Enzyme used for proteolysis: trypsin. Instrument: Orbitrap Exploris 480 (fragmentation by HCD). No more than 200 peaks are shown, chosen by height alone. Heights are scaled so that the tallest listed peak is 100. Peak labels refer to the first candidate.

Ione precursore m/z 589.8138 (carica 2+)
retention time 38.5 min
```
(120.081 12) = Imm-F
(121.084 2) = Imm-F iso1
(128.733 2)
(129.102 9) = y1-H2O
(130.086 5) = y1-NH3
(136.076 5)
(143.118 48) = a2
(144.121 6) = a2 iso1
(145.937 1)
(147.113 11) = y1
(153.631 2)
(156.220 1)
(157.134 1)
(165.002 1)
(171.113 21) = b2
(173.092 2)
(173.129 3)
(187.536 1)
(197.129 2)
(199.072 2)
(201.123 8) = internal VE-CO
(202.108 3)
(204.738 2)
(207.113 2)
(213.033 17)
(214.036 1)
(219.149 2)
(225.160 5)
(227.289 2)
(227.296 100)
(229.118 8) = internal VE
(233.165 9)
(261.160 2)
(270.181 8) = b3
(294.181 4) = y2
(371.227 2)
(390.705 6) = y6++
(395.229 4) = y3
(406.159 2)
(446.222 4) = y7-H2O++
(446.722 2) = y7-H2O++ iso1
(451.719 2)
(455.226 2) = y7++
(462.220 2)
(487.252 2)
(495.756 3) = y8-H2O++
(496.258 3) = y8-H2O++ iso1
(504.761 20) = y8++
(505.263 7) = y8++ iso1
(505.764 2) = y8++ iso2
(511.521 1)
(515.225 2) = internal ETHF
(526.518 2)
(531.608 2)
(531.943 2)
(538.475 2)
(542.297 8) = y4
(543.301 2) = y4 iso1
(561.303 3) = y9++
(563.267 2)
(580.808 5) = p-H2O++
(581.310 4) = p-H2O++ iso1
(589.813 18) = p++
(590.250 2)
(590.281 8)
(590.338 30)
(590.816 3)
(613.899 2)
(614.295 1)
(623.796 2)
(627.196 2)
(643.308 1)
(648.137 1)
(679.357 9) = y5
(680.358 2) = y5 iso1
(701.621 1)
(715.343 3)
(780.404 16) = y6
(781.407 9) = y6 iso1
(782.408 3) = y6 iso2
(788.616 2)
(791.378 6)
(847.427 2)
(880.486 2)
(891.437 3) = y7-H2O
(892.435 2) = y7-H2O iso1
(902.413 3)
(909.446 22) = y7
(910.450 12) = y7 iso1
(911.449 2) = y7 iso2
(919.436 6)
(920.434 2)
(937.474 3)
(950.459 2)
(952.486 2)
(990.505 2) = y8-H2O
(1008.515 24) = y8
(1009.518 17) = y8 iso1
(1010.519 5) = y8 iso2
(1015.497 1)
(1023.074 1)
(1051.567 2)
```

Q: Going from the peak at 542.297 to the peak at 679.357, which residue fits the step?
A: A difference of 137.060 is observed; it matches histidine (H), residue mass 137.059.

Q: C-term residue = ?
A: K, lysine.

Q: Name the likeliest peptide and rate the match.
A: GIVETHFTFK
Estimated confidence: 99%
Other candidates: none found

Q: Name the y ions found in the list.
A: y1, y2, y3, y4, y5, y6, y7, y8 and y9.

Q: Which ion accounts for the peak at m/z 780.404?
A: The m/z 780.404 peak is y6, meaning the last 6 residues (THFTFK), charge 1+.